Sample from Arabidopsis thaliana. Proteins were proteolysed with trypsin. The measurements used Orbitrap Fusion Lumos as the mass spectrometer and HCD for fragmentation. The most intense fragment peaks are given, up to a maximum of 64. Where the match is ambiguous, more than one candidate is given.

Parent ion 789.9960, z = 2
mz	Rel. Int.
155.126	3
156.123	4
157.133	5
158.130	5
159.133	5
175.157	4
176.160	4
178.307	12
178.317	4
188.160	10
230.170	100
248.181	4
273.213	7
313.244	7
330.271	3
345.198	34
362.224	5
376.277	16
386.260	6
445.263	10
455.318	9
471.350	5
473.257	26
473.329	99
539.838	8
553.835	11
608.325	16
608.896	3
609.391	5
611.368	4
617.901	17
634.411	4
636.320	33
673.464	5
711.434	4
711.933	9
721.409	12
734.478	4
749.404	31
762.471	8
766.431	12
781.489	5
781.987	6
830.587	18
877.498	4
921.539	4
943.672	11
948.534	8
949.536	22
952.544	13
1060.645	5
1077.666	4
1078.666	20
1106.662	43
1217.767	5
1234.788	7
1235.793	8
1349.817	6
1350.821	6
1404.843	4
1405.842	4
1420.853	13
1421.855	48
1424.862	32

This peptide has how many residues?
7 amino acid residues.

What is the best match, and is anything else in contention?
(tmt)-DQYLK(tmt)PK(tmt)
Certainty: almost certain, 99%
Close rivals: n/a

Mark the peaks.
intact tag: 230.17
b1: 345.20
y1: 376.28
a2: 445.26
y2-H2O: 455.32
internal-LK(tmt): 471.35
b2: 473.26
y2: 473.33
b5++: 553.84
a3: 608.33
y6-NH3++: 609.39
y6++: 617.90
internal-YLK(tmt): 634.41
b3: 636.32
a4: 721.41
b4: 749.40
internal-QYLK(tmt): 762.47
p-NH3++: 781.49
p-NH3++ M+1: 781.99
y3: 830.59
y4: 943.67
a5: 1078.67
b5: 1106.66
y6-NH3: 1217.77
y6: 1234.79
y6 M+1: 1235.79